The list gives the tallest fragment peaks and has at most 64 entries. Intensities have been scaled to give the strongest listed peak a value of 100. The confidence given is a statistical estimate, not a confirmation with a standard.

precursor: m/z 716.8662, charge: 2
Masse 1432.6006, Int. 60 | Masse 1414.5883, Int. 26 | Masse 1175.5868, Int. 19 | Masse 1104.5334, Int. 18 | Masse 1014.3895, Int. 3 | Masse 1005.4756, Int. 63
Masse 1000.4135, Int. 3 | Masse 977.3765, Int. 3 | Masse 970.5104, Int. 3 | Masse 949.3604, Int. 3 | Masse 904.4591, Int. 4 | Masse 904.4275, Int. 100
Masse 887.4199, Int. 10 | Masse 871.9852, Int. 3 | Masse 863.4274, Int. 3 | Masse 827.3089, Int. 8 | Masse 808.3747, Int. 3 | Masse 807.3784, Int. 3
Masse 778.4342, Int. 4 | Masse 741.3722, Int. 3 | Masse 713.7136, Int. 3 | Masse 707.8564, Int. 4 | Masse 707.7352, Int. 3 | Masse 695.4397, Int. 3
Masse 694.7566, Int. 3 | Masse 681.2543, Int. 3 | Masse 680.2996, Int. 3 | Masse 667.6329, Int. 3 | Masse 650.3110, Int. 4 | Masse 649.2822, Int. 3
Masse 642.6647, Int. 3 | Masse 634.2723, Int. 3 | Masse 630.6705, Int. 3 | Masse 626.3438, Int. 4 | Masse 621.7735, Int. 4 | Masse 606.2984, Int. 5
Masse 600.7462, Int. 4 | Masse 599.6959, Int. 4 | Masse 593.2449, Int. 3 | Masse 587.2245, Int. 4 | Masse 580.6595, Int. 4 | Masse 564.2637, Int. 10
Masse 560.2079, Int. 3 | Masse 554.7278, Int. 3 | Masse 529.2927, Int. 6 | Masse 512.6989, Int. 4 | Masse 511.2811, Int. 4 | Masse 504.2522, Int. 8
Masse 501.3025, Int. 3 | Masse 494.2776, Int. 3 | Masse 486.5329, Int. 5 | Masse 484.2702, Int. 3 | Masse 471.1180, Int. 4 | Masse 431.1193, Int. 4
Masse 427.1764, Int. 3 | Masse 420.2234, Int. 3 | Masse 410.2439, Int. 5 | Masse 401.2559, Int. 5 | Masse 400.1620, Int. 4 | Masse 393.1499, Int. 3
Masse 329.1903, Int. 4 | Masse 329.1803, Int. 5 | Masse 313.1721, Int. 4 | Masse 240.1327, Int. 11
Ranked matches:
1. GTVAVTPSGVTC[Carbamidomethyl]QR, probability 0.99
Modifications: carbamidomethylation on C12; Bonds covered: 7 of 13; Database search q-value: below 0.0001; Measured neutral mass: 1431.718 Da
Matched peaks: b3-H2O at 240.1327, b4 at 329.1803, b5-H2O at 410.2439, a6 at 501.3025, b6-H2O at 511.2811, b6 at 529.2927, y4 at 564.2637, b7 at 626.3438, prec-H2O++ at 707.8564, y7 at 807.3784, y7 13C at 808.3747, y8-NH3 at 887.4199, y8 at 904.4275, b11 at 970.5104, y9 at 1005.4756, y10 at 1104.5334, y11 at 1175.5868

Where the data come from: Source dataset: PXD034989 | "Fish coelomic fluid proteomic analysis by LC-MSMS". Protein cleavage by trypsin. Acquisition was done on timsTOF Pro.